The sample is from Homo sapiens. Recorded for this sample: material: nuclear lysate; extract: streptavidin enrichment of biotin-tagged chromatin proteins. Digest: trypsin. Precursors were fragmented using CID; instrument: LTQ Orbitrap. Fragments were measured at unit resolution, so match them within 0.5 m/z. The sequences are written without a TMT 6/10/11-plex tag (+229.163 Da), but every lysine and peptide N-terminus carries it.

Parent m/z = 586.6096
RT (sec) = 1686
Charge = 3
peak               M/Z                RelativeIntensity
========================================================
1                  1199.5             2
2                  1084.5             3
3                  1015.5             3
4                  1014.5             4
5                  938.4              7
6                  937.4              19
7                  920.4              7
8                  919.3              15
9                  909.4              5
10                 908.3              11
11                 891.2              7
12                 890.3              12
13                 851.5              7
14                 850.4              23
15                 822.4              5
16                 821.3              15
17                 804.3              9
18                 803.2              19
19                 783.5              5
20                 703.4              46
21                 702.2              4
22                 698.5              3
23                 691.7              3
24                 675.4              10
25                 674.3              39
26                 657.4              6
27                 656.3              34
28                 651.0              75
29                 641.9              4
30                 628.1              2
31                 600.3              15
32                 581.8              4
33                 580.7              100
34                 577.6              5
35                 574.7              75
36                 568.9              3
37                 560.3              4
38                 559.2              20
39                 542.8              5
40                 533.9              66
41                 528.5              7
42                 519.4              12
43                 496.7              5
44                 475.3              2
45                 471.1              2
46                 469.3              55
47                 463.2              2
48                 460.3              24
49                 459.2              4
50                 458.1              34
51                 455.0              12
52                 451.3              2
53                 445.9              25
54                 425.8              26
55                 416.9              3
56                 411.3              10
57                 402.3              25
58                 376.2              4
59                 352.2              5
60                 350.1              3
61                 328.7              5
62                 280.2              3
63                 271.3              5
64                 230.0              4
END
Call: SEQEFSFDTPADR
Confidence: 0.99
Not ruled out: nothing close
Calculated mass: 1756.8107 Da
Mass error: -2.1 ppm
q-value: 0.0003
Observed mass: 1756.807 Da
Residues whose order the peaks leave open: S1-E4, P10-R13
Ions assigned: y5++ 280.2, y7-H2O++ 402.3, y7++ 411.3, b5++ 425.8, y8-H2O++ 445.9, y8++ 455.0, y4 458.1, y4 isotope 459.2, b6-H2O++ 460.3, b6++ 469.3, y9-H2O++ 519.4, b7-H2O++ 533.9, b7++ 542.8, y5 559.2, y5 isotope 560.3, parent-H2O+++ 580.7, b8++ 600.3, b9-H2O++ 641.9, b9++ 651.0, y6 674.3, y6 isotope 675.4, b4 703.4, y7 821.3, y7 isotope 822.4, b5 850.4, b5 isotope 851.5, y8 908.3, y8 isotope 909.4, b6 937.4, b6 isotope 938.4, b7 1084.5, b8 1199.5